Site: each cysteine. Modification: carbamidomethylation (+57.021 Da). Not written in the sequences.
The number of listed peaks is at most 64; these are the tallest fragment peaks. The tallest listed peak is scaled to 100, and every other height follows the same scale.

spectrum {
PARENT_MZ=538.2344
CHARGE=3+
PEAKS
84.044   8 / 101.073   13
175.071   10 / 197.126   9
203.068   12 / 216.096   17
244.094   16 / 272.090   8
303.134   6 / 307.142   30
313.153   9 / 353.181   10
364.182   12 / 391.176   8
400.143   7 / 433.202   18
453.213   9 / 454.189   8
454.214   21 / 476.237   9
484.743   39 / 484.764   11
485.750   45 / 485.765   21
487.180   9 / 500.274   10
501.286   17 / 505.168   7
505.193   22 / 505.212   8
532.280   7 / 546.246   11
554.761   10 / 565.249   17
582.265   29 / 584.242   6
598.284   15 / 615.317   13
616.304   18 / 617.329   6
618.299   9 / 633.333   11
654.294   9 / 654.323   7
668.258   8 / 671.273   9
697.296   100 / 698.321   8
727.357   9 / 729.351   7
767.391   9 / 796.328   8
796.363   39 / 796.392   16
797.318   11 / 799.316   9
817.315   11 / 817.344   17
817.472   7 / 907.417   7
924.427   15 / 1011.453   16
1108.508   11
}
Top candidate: DSSQSPSQVDQFCK (almost certain, 99%)
Precursor error: -1.3 ppm
Share of listed intensity explained: 50%
Bonds covered: 10 of 13
Taxon: Homo sapiens
Observed mass: 1611.681 Da
Peak assignments: 307.142 (y2), 454.214 (y3), 582.265 (y4), 697.296 (y5), 796.363 (y6), 924.427 (y7), 1011.453 (y8), 1108.508 (y9), 554.761 (y9(2+)), 598.284 (y10(2+)), 203.068 (b2), 505.193 (b5), 817.344 (b8), 565.249 (y4-NH3), 546.246 (y9-NH3(2+)), 272.090 (b3-H2O), 400.143 (b4-H2O), 487.180 (b5-H2O), 584.242 (b6-H2O), 671.273 (b7-H2O), 799.316 (b8-H2O), 175.071 (a2), 244.094 (int(DQ)), 313.153 (int(QSP)), 84.044 (Q-NH3 immonium)

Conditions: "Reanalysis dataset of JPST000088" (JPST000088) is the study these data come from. Source organism: Homo sapiens. Human dermal fibroblast proteome digested, analysed without prefractionation on a two-meter-long monolithic silica C18 capillary column coupled to a TripleTOF 5600; searched with ProteinPilot, X!Tandem and Comet at 1% FDR. The protein sample was treated with trypsin for digestion. Spectrometer: TripleTOF 5600.